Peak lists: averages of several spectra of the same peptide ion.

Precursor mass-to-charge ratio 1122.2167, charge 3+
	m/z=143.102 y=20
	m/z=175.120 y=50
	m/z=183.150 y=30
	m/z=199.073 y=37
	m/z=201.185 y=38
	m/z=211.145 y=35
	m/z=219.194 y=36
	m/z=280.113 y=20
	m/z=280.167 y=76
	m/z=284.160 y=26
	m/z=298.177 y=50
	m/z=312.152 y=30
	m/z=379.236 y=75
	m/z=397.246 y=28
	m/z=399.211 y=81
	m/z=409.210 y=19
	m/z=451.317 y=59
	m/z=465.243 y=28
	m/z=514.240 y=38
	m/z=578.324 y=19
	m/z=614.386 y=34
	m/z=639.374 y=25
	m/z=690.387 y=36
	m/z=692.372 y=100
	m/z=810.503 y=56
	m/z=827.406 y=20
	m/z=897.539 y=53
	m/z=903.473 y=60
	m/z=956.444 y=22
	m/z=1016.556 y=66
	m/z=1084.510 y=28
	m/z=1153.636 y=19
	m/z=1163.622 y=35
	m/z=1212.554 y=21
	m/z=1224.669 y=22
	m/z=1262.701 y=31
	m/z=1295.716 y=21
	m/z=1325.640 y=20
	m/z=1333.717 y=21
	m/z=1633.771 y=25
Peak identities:
y1 +R: 175.120
y3 +SH: 399.211
y4 +D: 514.240
y7 +EAI: 827.406
y8 +E: 956.444
y9 +Q: 1084.510
y10 +Q: 1212.554
y11 +L: 1325.640
b1 +[iTRAQ8plex]-C[Carbamidomethyl]: 465.243
b2 +L: 578.324
b3 +N: 692.372
b6 +PGG: 903.473
b7 +I: 1016.556
b8 +F: 1163.622
b9 +V: 1262.701
b10 +A: 1333.717
Peptide matches: {"[iTRAQ8plex]-C[Carbamidomethyl]LNPGGIFVAQN[Deamidated]GVC[Carbamidomethyl]FLQQEEAIDSHR": "confident"}
Modified residues: an iTRAQ 8-plex tag on the N-terminus, carbamidomethylation on C1, deamidation on N12 and carbamidomethylation on C15
Calculated monoisotopic mass: 3363.6283 Da
Bond coverage: 16 of 26
Order taken from the database: P4-G6, Q11-F16, E21-I23, S25-H26

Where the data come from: Material from Escherichia coli was analysed. Fragmentation was carried out by HCD.